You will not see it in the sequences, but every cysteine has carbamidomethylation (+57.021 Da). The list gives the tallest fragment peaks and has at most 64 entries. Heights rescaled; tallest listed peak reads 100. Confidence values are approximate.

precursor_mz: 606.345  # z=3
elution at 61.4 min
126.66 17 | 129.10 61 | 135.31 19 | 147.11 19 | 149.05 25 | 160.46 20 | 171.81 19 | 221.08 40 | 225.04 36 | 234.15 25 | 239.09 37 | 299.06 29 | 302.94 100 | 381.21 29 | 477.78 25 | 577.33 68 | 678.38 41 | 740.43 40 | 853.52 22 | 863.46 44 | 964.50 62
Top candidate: AAKVLEQLTGQTPVFSK (confidence 99%)
Elemental formula: C82H137N21O25; Monoisotopic mass: 1816.0094 Da; Matched intensity: 56%; Protein: Large ribosomal subunit protein uL5 (RPL11, P62913); Location: 36-52; Organism: Homo sapiens; Measured neutral mass: 1816.013 Da
Fragment matches:
126.66 17 <n/a> | 129.10 61 <y1-H2O> | 135.31 19 <n/a> | 147.11 19 <y1> | 149.05 25 <n/a> | 160.46 20 <n/a> | 171.81 19 <n/a> | 221.08 40 <n/a> | 225.04 36 <n/a> | 234.15 25 <y2> | 239.09 37 <n/a> | 299.06 29 <n/a> | 302.94 100 <n/a> | 381.21 29 <y3> | 477.78 25 <b9^2> | 577.33 68 <y5> | 678.38 41 <y6> | 740.43 40 <b7> | 853.52 22 <b8> | 863.46 44 <y8> | 964.50 62 <y9>

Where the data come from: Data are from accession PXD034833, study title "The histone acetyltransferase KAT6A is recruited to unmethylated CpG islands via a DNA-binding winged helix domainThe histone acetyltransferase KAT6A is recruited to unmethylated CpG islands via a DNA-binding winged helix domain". Species: Homo sapiens. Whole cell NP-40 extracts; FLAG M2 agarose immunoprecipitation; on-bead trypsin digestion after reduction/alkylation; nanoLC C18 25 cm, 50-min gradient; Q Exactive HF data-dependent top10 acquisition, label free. Recorded for this sample: strain: HEK293; material: cells; extract: FLAG immunoprecipitation. For digestion, trypsin was used. MS2 spectra: HCD, acquired on Q Exactive HF.